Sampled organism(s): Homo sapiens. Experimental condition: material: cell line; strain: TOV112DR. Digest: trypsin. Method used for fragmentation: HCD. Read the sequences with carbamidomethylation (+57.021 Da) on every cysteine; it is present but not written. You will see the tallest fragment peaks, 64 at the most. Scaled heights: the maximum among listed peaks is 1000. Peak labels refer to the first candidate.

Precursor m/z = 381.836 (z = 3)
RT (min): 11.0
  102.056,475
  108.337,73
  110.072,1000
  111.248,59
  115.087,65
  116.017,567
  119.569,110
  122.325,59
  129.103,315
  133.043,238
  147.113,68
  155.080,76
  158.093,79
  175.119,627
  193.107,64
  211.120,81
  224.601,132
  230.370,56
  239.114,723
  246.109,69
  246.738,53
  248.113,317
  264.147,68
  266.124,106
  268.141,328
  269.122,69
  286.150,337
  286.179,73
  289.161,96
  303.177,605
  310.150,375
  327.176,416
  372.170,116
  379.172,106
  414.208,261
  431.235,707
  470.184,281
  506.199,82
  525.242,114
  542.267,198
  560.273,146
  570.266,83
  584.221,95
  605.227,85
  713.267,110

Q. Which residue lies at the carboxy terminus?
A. R (arginine).

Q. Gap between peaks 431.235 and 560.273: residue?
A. The observed gap, 129.038, agrees with the residue mass of glutamate (E), 129.043.

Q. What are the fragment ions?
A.
| m/z | ion |
|---|---|
| 175.119 | y1 +R |
| 303.177 | y2 +Q |
| 431.235 | y3 +Q |
| 560.273 | y4 +E |
| 239.114 | b2 +HT |
| 310.150 | b3 +A |
| 470.184 | b4 +C |
| 584.221 | b5 +N |
| 713.267 | b6 +E |
| 158.093 | y1-NH3 |
| 286.150 | y2-NH3 |
| 414.208 | y3-NH3 |
| 542.267 | y4-H2O |
| 211.120 | a2 |
| 102.056 | immonium E |
| 110.072 | immonium H |
| 133.043 | immonium C(cam) |

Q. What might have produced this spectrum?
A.
* HTACNEQQR, probability 0.99

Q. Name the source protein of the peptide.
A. E3 ubiquitin-protein ligase UBR4 (UBR4, Q5T4S7), residues 2219 to 2227.

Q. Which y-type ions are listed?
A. y1, y2, y3 and y4.